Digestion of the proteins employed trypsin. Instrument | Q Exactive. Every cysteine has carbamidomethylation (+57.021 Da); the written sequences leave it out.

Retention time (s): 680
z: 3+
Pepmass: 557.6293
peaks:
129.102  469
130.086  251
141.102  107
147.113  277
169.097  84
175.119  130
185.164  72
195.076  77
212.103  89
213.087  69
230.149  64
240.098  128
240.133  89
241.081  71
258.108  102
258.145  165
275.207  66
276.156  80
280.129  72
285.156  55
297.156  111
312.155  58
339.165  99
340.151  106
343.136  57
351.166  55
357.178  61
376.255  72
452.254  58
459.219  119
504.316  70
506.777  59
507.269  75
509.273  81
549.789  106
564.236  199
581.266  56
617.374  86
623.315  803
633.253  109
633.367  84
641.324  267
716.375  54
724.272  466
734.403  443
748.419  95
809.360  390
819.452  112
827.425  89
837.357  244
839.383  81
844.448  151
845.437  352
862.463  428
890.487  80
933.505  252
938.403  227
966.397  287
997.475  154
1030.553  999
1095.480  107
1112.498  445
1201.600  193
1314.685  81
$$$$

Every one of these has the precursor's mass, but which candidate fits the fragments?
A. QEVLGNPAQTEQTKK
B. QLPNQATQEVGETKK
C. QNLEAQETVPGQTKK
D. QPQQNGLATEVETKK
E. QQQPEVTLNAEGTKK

Choice A, QEVLGNPAQTEQTKK. Matching the b and y ions to the spectrum gives 14 for A, 3 for B, 4 for C, 3 for D and 4 for E.

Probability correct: 99%
Annotated peaks: 1030.553 (y9), 623.315 (b6-H2O), 129.102 (y1-H2O), 734.403 (y6), 862.463 (y7), 845.437 (y7-NH3), 147.113 (y1), 641.324 (b6), 933.505 (y8), 130.086 (y1-NH3), 1201.600 (y11), 844.448 (y7-H2O), 240.098 (b2-H2O), 297.156 (PAQ internal), 141.102 (PA-CO internal), 340.151 (b3-NH3), 258.108 (b2), 339.165 (b3-H2O), 212.103 (NP internal), 169.097 (PA internal), 633.367 (y5), 1314.685 (y12), 509.273 (b5-H2O), 507.269 (y9-NH3 2+), 376.255 (y3), 241.081 (b2-NH3), 504.316 (y4), 275.207 (y2), 230.149 (TK internal), 357.178 (b3), 506.777 (y9-H2O 2+), 452.254 (b4-H2O), 285.156 (LGN internal)